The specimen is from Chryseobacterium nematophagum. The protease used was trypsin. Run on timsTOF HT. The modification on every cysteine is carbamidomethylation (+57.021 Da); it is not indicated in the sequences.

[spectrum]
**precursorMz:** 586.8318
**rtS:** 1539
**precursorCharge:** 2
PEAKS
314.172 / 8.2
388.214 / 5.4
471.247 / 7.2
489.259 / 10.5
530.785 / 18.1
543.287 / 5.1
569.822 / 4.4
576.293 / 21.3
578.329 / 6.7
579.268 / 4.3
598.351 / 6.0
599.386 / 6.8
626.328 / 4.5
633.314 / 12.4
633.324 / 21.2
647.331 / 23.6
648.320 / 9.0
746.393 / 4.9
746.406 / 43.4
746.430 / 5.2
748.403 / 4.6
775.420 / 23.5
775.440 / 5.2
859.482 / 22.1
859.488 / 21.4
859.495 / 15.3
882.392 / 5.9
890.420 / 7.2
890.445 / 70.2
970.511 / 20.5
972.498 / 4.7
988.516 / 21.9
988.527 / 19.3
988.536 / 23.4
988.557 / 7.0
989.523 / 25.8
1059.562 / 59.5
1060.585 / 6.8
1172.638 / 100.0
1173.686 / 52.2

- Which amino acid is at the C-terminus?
  K, that is, lysine.

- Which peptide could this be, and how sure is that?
  IAELLDDQKK (99%)

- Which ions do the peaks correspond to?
  1059.562 = y9; 746.406 = y6; 859.488 = y7; 633.324 = y5; 970.511 = y8-H2O; 988.527 = y8; 314.172 = b3; 471.247 = int ELLD

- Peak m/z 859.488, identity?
  m/z 859.488: y7, the last 7 residues (LLDDQKK), charge 1+.

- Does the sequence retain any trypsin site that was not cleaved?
  The number of missed sites is 1: after K9.